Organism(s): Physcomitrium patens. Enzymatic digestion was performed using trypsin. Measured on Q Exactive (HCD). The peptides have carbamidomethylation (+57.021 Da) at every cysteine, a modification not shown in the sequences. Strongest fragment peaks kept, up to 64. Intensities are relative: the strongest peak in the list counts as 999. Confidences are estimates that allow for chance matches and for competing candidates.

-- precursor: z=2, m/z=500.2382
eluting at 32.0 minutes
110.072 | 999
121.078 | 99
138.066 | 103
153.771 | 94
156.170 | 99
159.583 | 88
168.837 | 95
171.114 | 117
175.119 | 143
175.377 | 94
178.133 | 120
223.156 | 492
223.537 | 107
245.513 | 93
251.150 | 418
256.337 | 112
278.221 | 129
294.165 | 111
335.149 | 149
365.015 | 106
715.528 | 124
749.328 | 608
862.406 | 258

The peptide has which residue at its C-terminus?
Arginine, symbol R.

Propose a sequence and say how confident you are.
HLGEVECR (99%)

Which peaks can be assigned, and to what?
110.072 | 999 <Imm-H>
121.078 | 99 <unknown>
138.066 | 103 <unknown>
153.771 | 94 <unknown>
156.170 | 99 <unknown>
159.583 | 88 <unknown>
168.837 | 95 <unknown>
171.114 | 117 <LG internal>
175.119 | 143 <y1>
175.377 | 94 <unknown>
178.133 | 120 <unknown>
223.156 | 492 <a2>
223.537 | 107 <unknown>
245.513 | 93 <unknown>
251.150 | 418 <b2>
256.337 | 112 <unknown>
278.221 | 129 <unknown>
294.165 | 111 <unknown>
335.149 | 149 <y2>
365.015 | 106 <unknown>
715.528 | 124 <unknown>
749.328 | 608 <y6>
862.406 | 258 <y7>

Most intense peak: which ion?
At m/z 110.072 the ion is Imm-H, which denotes the immonium ion of histidine.

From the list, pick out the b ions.
b2.

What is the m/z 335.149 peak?
For m/z 335.149, the assignment is y2: the last 2 residues (CR), charge 1+.

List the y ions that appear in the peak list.
y1, y2, y6 and y7.